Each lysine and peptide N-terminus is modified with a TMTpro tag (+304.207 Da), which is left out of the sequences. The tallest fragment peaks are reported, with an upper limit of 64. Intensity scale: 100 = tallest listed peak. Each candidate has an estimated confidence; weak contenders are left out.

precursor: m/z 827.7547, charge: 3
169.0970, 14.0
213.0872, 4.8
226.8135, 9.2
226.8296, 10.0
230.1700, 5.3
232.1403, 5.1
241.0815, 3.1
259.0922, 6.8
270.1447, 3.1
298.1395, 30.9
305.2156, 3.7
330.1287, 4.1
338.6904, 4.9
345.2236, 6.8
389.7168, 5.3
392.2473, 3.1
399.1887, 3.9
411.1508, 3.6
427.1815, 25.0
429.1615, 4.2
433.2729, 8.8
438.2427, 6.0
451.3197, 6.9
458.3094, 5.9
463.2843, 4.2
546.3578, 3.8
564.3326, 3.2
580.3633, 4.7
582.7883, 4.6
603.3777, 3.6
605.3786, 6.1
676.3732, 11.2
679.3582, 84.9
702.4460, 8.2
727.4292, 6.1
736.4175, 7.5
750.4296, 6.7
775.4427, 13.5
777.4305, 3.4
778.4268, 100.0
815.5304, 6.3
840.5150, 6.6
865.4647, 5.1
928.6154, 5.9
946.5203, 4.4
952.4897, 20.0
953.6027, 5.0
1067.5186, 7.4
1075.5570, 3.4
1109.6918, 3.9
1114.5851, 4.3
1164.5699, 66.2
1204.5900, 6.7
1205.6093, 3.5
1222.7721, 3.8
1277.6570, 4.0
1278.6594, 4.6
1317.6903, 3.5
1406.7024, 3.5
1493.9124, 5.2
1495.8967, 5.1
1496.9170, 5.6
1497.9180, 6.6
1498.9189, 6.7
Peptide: SATDVPAEELPDSEMFLLGR (high, 99%)
Modified residues: only the fixed ones | Chemical formula: C102[13C]7H174N24[15N]2O37S | Precursor error: -0.3 ppm | Matched intensity: 71% | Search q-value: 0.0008 | Measured neutral mass: 2480.242 Da
Fragment assignments:
169.0970 → PA internal
213.0872 → PD internal
232.1403 → y2
241.0815 → EE-H2O internal
259.0922 → EE internal
298.1395 → PAE internal
305.2156 → intact tag
330.1287 → AEE internal
345.2236 → y3
392.2473 → b1
427.1815 → PAEE internal
429.1615 → PDSE internal
458.3094 → y4
463.2843 → b2
564.3326 → b3
582.7883 → y10^2
605.3786 → y5
679.3582 → b4
736.4175 → y6
750.4296 → a5
778.4268 → b5
865.4647 → y7
946.5203 → b7
952.4897 → y8
1067.5186 → y9
1075.5570 → b8
1164.5699 → y10
1204.5900 → b9
1277.6570 → y11
1278.6594 → y11+i
1317.6903 → b10
1406.7024 → y12

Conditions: Digestion protease: trypsin. The instrument used was Orbitrap Fusion Lumos.